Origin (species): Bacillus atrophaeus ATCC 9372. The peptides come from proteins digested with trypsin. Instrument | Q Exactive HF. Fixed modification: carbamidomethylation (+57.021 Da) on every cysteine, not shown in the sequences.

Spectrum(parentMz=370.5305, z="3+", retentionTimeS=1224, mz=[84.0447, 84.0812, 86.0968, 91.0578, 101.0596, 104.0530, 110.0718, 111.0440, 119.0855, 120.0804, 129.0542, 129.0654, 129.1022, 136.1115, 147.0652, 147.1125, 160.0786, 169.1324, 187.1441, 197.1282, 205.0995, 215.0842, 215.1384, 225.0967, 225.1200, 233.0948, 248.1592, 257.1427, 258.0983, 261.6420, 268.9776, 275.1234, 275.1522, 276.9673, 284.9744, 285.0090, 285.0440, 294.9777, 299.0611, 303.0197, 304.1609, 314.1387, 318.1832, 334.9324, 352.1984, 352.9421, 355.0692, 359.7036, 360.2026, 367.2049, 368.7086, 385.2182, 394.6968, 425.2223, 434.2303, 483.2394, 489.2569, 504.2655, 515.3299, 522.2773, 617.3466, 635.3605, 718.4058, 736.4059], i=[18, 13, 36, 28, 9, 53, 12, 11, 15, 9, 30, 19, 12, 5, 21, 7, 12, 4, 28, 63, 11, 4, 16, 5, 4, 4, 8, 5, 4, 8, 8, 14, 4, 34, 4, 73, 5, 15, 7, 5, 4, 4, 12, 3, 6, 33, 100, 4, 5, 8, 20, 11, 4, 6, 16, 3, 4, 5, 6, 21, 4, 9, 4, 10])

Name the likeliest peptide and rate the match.
EIMTLHHTK
Confidence in the match: 0.99

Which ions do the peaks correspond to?
147.1125	y1
248.1592	y2
385.2182	y3
522.2773	y4
261.6420	y4^2
635.3605	y5
318.1832	y5^2
736.4059	y6
368.7086	y6^2
434.2303	y7^2
129.1022	y1-H2O
367.2049	y3-H2O
504.2655	y4-H2O
617.3466	y5-H2O
718.4058	y6-H2O
359.7036	y6-H2O^2
425.2223	y7-H2O^2
225.1200	b2-H2O
215.1384	a2
352.1984	int. TLH
483.2394	int. MTLH
489.2569	int. TLHH
84.0447	immonium E-H2O
84.0812	immonium K-NH3
86.0968	immonium L/I
104.0530	immonium M
110.0718	immonium H

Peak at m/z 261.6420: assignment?
The peak at m/z 261.6420 is the ion y4^2, which here means the last 4 residues (HHTK), charge 2+.

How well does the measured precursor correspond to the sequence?
Calculation gives m/z 370.5306, hence an error of -0.2 ppm.

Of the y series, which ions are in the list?
y1, y2, y3, y4, y5, y6 and y7.